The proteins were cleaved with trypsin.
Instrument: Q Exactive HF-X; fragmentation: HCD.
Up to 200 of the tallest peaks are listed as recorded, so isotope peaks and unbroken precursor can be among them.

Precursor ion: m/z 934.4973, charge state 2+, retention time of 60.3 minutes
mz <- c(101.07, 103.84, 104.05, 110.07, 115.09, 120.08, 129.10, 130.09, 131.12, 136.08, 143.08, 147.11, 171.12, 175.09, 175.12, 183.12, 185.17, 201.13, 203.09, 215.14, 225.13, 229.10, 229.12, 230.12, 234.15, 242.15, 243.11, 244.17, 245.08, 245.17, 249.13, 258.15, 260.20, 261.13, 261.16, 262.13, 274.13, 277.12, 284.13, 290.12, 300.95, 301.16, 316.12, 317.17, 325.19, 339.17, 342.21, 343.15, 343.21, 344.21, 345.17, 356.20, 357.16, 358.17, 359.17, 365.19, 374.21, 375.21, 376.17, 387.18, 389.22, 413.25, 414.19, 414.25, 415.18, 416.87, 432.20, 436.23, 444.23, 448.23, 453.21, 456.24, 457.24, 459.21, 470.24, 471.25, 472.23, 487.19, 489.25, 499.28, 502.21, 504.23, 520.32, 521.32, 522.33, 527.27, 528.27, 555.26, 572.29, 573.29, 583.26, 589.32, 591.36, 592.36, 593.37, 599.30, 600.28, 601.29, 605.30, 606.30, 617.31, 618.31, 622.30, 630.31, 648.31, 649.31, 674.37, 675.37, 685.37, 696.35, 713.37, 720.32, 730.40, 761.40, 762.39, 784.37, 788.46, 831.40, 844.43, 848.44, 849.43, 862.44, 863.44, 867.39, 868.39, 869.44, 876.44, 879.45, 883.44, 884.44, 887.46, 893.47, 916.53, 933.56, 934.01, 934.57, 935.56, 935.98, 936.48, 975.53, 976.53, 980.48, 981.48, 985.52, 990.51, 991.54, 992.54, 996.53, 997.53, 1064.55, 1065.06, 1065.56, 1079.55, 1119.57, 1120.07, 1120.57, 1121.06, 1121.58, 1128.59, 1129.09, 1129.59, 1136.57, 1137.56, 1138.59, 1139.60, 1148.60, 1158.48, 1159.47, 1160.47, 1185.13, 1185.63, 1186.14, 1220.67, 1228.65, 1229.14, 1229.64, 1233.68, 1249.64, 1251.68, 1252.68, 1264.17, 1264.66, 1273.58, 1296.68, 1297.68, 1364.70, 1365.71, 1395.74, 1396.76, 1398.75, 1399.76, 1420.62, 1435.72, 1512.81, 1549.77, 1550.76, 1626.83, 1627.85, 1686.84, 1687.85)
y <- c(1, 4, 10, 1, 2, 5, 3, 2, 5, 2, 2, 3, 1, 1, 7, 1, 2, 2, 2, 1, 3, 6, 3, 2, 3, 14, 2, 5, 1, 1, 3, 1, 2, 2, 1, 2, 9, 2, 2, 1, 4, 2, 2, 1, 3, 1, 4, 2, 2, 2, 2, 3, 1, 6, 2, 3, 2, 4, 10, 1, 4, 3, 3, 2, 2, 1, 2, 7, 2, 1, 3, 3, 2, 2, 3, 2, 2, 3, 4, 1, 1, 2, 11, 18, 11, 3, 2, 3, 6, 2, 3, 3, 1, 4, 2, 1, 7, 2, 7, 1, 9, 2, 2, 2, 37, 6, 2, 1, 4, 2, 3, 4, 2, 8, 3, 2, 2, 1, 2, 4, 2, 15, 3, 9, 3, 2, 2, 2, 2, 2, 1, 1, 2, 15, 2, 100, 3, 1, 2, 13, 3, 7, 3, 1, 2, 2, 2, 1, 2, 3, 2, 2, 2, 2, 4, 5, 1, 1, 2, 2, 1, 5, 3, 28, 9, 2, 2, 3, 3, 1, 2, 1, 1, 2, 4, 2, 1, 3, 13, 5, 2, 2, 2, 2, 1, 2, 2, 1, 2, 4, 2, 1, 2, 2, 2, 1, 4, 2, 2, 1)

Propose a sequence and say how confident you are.
1. LQNNFIYLTLPDAMSK (99%)

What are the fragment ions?
- immonium Q, 101.07
- immonium M, 104.05
- immonium F, 120.08
- y(1)-H2O+, 129.10
- y(1)-NH3+, 130.09
- immonium Y, 136.08
- y(1)+, 147.11
- int AM-CO, 175.09
- int AM, 203.09
- int LT, 215.14
- b(2)-NH3+, 225.13
- y(2)+, 234.15
- b(2)+, 242.15
- int QN, 243.11
- int FI, 261.16
- int PDA, 284.13
- int AMS, 290.12
- b(3)-NH3+, 339.17
- b(3)+, 356.20
- int QNN, 357.16
- y(3)+, 365.19
- int NNF, 376.17
- y(4)+, 436.23
- b(4)-NH3+, 453.21
- b(4)+, 470.24
- int NNFI, 489.25
- int PDAMS, 502.21
- a(5)+, 589.32
- b(5)-H2O+, 599.30
- b(5)-NH3+, 600.28
- b(5)-NH3+ isotope, 601.29
- b(5)+, 617.31
- b(5)+ isotope, 618.31
- y(6)+, 648.31
- y(6)+ isotope, 649.31
- b(6)-NH3+, 713.37
- b(6)+, 730.40
- y(7)+, 761.40
- y(7)+ isotope, 762.39
- y(8)-H2O+, 844.43
- y(8)+, 862.44
- y(8)+ isotope, 863.44
- y(15)-NH3++, 869.44
- b(7)-NH3+, 876.44
- b(7)+, 893.47
- y(9)+, 975.53
- y(9)+ isotope, 976.53
- y(10)+, 1138.59
- y(10)+ isotope, 1139.60
- y(11)-H2O+, 1233.68
- y(11)+, 1251.68
- y(11)+ isotope, 1252.68
- y(12)+, 1398.75
- y(12)+ isotope, 1399.76
- y(14)+, 1626.83

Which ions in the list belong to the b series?
b2, b3, b4, b5, b6 and b7.

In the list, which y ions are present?
y1, y2, y3, y4, y6, y7, y8, y9, y10, y11, y12 and y14.